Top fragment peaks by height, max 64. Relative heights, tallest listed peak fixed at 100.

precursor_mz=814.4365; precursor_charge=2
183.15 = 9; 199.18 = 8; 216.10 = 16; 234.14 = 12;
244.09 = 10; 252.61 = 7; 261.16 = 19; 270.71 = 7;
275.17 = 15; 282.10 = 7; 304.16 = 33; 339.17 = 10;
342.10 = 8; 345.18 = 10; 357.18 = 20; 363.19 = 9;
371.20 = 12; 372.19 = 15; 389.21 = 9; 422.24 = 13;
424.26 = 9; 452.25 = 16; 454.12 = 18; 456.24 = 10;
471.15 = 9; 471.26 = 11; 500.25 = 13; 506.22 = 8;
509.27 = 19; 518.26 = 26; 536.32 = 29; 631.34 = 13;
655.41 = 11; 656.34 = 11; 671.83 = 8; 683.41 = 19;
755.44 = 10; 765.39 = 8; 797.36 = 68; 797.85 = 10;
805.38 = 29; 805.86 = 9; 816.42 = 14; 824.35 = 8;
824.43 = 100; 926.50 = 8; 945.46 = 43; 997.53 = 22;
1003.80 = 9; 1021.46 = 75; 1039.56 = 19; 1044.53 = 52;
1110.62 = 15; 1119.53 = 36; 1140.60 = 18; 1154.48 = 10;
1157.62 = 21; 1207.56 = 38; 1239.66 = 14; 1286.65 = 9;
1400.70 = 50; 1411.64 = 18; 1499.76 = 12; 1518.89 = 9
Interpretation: KVNELVENALEQNK
Reliability: confident, 99%
PTMs: none
Molecular formula: C69H118N20O25
Precursor mass error: +0.5 ppm
Share of listed intensity explained: 37%
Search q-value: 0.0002
Protein match: Protein KRI1 (KRI1, P42846)
Neutral mass: 1626.858 Da
Peak assignments: 261.16 y(2); 389.21 y(3); 518.26 y(4); 631.34 y(5); 816.42 y(7); 945.46 y(8); 1044.53 y(9); 1157.62 y(10); 1286.65 y(11); 1400.70 y(12); 1499.76 y(13); 471.26 b(4); 683.41 b(6); 926.50 b(8); 997.53 b(9); 1110.62 b(10); 1239.66 b(11); 371.20 y(3)-18; 372.19 y(3)-17; 500.25 y(4)-18; 655.41 a(6); 339.17 int. NEL-18; 357.18 int. NEL; 456.24 int. VNEL

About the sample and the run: Sample species: Saccharomyces cerevisiae. The study asks whether structural motifs in yeast nucleoporins drive co-translational assembly of nuclear pore subcomplexes. Quantitative mass spectrometry of StrepII-tagged Nsp1 pull-downs compared complex composition between Nup57 wild-type and Nup57 mutant strains (alpha-beta domain deletion and CCS1 chimeras with Nup82). Recorded for this sample: material: affinity pull-down eluate. Enzymatic digestion was performed using trypsin. Instrument = Orbitrap Fusion Lumos. Charge deconvolution was applied to those fragments whose charge was readable.